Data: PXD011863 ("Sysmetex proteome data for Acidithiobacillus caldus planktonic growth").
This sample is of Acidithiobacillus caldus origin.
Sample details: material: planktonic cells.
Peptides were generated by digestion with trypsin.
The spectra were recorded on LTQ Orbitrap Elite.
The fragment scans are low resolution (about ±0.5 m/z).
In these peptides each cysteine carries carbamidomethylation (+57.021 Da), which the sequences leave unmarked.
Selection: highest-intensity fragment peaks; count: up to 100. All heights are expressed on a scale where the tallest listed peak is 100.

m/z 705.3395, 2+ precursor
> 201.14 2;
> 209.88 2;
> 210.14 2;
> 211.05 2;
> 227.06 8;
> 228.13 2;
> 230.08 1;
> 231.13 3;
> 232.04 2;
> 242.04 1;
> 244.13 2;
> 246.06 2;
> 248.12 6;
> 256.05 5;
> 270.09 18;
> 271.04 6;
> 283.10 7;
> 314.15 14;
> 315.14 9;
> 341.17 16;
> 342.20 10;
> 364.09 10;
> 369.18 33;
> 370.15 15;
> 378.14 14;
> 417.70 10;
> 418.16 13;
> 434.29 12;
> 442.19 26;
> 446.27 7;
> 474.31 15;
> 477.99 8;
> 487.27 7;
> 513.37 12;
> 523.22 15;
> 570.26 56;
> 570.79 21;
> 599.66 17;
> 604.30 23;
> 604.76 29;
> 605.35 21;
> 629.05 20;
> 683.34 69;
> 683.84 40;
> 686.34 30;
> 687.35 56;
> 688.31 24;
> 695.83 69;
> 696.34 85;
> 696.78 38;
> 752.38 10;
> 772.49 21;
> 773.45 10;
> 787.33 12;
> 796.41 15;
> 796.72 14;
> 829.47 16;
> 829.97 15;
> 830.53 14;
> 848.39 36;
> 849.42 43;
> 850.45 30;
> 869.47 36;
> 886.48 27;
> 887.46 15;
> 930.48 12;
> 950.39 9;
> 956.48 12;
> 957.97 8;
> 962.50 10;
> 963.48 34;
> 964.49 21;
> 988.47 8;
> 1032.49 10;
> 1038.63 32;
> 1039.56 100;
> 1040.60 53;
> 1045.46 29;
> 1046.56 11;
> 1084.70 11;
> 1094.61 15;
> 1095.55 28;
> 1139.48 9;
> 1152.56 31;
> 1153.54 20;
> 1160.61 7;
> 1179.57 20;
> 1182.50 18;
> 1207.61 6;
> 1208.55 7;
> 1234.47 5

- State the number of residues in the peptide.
  It contains 11 residues.

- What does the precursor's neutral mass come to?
  That works out to 1408.664 Da: (m/z − 1.00728) × 2.

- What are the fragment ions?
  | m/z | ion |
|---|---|
| 442.19 | y4 |
| 869.47 | y7 +YTY |
| 1032.49 | y8 +Y |
| 1179.57 | y9 +F |
| 231.13 | b2 +TE |
| 378.14 | b3 +F |
| 523.22 | b4-H2O |
| 686.34 | b5-H2O |
| 787.33 | b6-H2O |
| 950.39 | b7-H2O |
| 1160.61 | b9-H2O |
| 513.37 | a4 |
| 1207.61 | a10 |
| 696.34 | precursor-H2O^2 |

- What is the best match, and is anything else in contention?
  TEFYYTYPIGR 98%